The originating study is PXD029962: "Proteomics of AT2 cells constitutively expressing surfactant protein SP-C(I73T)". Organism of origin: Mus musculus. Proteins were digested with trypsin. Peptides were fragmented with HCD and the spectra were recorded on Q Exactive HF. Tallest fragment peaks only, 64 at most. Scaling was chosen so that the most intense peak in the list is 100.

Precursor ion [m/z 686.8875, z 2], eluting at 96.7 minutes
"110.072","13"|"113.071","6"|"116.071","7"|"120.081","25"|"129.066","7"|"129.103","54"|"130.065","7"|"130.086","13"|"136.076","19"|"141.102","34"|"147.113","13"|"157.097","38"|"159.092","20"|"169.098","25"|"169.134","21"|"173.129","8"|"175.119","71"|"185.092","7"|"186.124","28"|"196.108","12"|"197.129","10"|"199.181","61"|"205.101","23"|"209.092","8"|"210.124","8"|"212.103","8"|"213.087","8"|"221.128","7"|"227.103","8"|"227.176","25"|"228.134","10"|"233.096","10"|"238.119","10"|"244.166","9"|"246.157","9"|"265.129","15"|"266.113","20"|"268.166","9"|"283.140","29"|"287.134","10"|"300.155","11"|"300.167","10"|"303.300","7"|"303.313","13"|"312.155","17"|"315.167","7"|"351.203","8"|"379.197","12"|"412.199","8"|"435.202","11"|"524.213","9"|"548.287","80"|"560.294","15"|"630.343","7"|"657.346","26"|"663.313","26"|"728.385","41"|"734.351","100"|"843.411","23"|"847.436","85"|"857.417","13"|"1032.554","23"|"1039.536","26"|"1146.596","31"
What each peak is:
- 175.119: y1
- 435.202: y3
- 548.287: y4
- 663.313: y5
- 734.351: y6
- 847.436: y7
- 1032.554: y8
- 1146.596: y9
- 630.343: y10(2+)
- 227.176: b2
- 287.134: y2-17
- 199.181: a2
- 300.155: internal LAD
Best candidate: LLNK[+57.0215]LADLMER
How sure: probable
Modifications: carbamidomethylation on K4 | Elemental formula: C59H105N17O18S | Monoisotopic mass: 1371.7544 Da | Precursor mass error: +4.4 ppm | Intensity explained: 41% | Neutral mass: 1371.760 Da